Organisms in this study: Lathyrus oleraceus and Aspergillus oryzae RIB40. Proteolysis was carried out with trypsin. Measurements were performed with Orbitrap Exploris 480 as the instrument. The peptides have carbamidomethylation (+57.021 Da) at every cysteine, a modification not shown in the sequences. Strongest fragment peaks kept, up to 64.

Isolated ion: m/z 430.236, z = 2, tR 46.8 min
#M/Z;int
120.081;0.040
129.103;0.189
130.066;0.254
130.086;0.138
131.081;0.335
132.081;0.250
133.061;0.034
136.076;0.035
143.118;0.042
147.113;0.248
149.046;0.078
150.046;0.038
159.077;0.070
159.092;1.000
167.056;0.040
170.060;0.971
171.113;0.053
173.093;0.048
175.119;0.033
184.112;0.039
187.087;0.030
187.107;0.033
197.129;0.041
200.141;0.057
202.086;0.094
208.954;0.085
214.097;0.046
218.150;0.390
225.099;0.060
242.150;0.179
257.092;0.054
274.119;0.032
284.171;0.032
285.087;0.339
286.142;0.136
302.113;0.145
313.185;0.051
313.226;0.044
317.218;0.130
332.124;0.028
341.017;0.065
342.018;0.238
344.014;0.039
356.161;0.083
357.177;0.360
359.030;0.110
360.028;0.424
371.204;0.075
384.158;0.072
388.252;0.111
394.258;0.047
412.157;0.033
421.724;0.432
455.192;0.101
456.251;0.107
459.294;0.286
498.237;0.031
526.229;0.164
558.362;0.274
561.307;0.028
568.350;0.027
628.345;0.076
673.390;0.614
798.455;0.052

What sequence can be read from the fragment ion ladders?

Taking the precursor at m/z 430.236 with its charge of 2+, we get a neutral mass of 858.457 Da.

y series, C-terminal end first, starting from the mass of water plus a proton (19.018):
y1 147.113: +128.095 = K
y2 218.150: +71.037 = A
y3 317.218: +99.068 = V
y4 388.252: +71.034 = A
y5 459.294: +71.042 = A
y6 558.362: +99.068 = V
y7 673.390: +115.028 = D
From the last y ion up to MH+: 186.07 = W

The matching peptide is WDVAAVAK; 858.460 Da is its calculated mass.

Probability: 0.99
Labelled peaks: 147.113 y1, 218.150 y2, 317.218 y3, 388.252 y4, 459.294 y5, 558.362 y6, 673.390 y7, 302.113 b2, 129.103 y1-H2O, 130.086 y1-NH3, 200.141 y2-H2O, 274.119 a2, 421.724 prec-NH3^2, 242.150 internal VAA, 286.142 internal DVA, 313.185 internal AAVA, 357.177 internal DVAA, 159.092 immonium W